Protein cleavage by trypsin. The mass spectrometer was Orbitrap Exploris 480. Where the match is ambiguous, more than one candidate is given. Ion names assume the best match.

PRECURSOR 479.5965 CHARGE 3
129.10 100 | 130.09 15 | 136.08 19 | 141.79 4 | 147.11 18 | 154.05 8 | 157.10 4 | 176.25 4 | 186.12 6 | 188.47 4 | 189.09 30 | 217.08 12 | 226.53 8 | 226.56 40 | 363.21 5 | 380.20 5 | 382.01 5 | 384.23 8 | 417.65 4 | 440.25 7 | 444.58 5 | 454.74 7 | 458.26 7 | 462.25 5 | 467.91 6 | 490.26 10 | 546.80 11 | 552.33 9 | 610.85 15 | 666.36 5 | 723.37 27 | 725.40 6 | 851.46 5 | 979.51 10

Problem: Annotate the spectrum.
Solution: y1-H2O 129.10, y1-NH3 130.09, Imm-Y 136.08, y1 147.11, internal GK 186.12, a2 189.09, b2 217.08, b4-H2O 440.25, y8++ 454.74, b4 458.26, y9++ 490.26, y10++ 546.80, y11++ 610.85, y5 666.36, y6 723.37, y7 851.46, y9 979.51

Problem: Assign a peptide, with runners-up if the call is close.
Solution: SEKLAGKGYENIK
Match confidence: almost certain, 99%

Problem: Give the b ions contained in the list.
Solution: b2 and b4.

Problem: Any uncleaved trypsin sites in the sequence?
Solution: The missed-cleavage count is 2, with no cut after K3 and K7.

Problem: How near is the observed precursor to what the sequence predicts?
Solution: The m/z should be 479.5963 in theory, so the error is +0.4 ppm.